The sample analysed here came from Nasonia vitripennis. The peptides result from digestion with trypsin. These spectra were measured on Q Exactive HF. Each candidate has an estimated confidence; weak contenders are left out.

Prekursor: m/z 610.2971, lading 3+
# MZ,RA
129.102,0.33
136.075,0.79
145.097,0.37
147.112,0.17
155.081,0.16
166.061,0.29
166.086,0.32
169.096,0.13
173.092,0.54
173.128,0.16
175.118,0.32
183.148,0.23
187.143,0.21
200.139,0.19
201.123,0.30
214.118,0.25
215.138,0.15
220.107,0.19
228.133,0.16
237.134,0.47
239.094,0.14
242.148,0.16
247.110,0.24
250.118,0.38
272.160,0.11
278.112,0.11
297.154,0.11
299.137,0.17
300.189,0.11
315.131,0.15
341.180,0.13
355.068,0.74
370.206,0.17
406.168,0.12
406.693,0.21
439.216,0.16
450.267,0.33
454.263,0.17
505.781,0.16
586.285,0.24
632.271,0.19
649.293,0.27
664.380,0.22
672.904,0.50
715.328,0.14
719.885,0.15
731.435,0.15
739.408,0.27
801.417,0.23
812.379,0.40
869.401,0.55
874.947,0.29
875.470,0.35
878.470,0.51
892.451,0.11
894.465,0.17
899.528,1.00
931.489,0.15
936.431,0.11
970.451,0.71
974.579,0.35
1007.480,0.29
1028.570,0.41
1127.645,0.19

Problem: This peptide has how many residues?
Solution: It has 16 residues.

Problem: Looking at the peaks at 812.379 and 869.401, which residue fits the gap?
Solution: A residue mass of 57.021, that of glycine (G), matches the observed gap of 57.022.

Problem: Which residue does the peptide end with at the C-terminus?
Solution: K (lysine).

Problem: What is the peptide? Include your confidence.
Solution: NYQSVGPITGPEFYEK [99%]

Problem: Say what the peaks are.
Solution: {"129.102": "y(1)-H2O", "136.075": "Y immonium", "147.112": "y(1)", "250.118": "a(2)", "272.160": "int(ITG)", "278.112": "b(2)", "341.180": "int(SVGP)", "406.168": "b(3)", "406.693": "y(6)^2", "439.216": "y(3)", "586.285": "y(4)", "632.271": "b(6)-NH3", "649.293": "b(6)", "715.328": "y(5)", "812.379": "y(6)", "869.401": "y(7)", "970.451": "y(8)"}

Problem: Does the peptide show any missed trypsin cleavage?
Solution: None present.

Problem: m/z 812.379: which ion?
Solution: The ion y(6) accounts for m/z 812.379: the last 6 residues (PEFYEK), charge 1+.